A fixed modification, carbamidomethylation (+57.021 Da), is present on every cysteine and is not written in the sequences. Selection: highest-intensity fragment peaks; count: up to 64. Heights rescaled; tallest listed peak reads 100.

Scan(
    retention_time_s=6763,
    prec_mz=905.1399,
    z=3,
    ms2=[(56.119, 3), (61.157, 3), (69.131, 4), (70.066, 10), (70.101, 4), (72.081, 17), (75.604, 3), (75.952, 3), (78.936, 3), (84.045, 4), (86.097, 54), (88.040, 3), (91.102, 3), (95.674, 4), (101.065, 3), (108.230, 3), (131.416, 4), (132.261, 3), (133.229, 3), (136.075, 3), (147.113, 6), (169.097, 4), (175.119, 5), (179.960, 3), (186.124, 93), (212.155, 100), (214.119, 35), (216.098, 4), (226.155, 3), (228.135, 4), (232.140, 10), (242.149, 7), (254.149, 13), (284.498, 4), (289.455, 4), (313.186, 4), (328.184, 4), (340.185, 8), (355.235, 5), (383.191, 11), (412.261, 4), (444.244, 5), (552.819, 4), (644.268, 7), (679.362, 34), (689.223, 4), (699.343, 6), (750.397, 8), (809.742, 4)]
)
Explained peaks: 70.07 = immonium P | 72.08 = immonium V | 84.05 = immonium E-H2O | 86.10 = immonium L/I | 169.10 = int. AP | 175.12 = y1 | 186.12 = a2 | 214.12 = b2 | 228.14 = int. LN | 232.14 = y2 | 242.15 = int. LQ | 254.15 = int. VPG | 313.19 = int. QLA | 340.19 = y7²⁺ | 355.24 = int. LLQ | 383.19 = int. PGVE | 552.82 = y11²⁺ | 644.27 = int. PGVETC | 679.36 = y7 | 750.40 = y8
Peptide call: NVPGVETCPVESLNLLQLAPGGHVGR (possible, 60%); or none of these (possible, 40%)
Observed mass: 2712.398 Da

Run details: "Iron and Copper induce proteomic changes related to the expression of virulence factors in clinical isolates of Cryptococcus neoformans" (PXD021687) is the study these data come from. Species of origin: Cryptococcus neoformans VNI. Cells were broken by bead beating in lysis buffer and the cytoplasmic extract was cleaned on a concentrator gel. Proteins were reduced, alkylated and digested in-gel with trypsin. Label-free nanoLC-MS/MS was run on an EASY-nLC1000 with a Q Exactive HF. Sample conditions: strain: clinical isolate 2807 (VNI); material: cytoplasmic protein extract of yeast cells; medium: minimal medium. Cleaved with trypsin. Analysis was carried out on Q Exactive HF.